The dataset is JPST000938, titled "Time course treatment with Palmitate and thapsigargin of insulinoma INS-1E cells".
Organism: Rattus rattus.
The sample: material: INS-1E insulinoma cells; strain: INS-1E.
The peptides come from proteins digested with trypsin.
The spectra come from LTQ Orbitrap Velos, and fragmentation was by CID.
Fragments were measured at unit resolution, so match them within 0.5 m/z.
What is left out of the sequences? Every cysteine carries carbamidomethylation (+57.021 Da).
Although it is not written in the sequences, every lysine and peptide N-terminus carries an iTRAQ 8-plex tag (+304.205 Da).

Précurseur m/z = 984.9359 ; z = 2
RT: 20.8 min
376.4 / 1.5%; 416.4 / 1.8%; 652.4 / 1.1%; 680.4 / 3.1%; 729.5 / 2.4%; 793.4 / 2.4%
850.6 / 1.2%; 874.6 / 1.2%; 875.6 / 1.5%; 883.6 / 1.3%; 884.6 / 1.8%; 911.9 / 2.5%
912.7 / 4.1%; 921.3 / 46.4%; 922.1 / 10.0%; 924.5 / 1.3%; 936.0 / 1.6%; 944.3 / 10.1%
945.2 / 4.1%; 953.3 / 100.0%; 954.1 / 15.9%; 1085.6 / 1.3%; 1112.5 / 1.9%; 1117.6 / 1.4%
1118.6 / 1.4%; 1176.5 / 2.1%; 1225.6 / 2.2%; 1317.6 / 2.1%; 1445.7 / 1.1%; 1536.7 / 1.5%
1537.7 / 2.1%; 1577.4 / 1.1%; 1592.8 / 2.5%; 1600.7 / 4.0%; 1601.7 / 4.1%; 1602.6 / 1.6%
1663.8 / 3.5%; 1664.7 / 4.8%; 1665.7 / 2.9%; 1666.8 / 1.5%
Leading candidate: SCQGM[Oxidation]YETM[Oxidation]EQLR
Confidence in the match: fairly high
Molecular formula: C72[13C]7H129N22[15N]O29S3
Calculated mass: 1967.8694 Da
Mass error: -6.2 ppm
Explained intensity: 8%
Protein: TBC1 domain family, member 10b (Predicted) (Tbc1d10b, A6I9M3)
Position in protein: 555-567
Order not fixed by the main ion series: S1-Q3, G4-E7, T8-E10, Q11-R13
Peak assignments: {"416.4": "y3", "652.4": "a3", "680.4": "b3", "793.4": "y6", "1176.5": "b7", "1663.8": "b11-H2O", "1664.7": "b11-NH3", "1665.7": "b11-NH3 M+1"}